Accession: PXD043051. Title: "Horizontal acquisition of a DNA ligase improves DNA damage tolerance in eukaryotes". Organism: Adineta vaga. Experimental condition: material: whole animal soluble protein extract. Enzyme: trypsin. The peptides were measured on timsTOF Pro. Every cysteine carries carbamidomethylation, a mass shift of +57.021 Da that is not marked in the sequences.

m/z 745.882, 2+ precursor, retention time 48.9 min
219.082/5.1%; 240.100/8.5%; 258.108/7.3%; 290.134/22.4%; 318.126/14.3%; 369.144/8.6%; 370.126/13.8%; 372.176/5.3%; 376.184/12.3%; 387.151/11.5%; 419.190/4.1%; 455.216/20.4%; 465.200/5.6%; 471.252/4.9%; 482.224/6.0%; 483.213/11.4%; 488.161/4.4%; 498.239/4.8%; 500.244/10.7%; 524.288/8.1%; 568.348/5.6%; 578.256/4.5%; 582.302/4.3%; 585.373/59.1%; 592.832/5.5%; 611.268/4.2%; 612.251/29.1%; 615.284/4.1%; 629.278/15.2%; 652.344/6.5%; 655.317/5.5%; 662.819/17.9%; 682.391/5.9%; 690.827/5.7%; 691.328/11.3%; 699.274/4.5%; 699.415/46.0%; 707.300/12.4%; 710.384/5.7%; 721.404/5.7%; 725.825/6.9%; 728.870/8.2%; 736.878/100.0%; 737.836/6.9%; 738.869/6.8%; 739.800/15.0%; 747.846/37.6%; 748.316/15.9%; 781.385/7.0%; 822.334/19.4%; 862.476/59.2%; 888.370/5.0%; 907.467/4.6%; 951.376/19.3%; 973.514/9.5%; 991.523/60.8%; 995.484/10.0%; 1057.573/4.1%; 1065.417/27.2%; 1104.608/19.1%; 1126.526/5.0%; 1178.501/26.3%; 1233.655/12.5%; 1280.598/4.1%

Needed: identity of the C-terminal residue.
Arginine [R].

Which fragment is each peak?
585.373 (y5), 699.415 (y6), 862.476 (y7), 991.523 (y8), 1104.608 (y9), 1233.655 (y10), 258.108 (b2), 387.151 (b3), 629.278 (b5), 568.348 (y5-NH3), 682.391 (y6-NH3), 973.514 (y8-H2O), 240.100 (b2-H2O), 369.144 (b3-H2O), 370.126 (b3-NH3), 482.224 (b4-H2O), 483.213 (b4-NH3), 611.268 (b5-H2O), 612.251 (b5-NH3), 888.370 (b7-H2O), 736.878 (p-H2O^2), 372.176 (internal-EEI)

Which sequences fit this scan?
QEEIEYNPSLIR, 0.99

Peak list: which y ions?
y5, y6, y7, y8, y9 and y10.

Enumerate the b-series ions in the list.
b2, b3 and b5.

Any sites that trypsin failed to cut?
None were missed.

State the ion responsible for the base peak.
At m/z 736.878 the ion is p-H2O^2, which denotes the whole peptide after loss of water.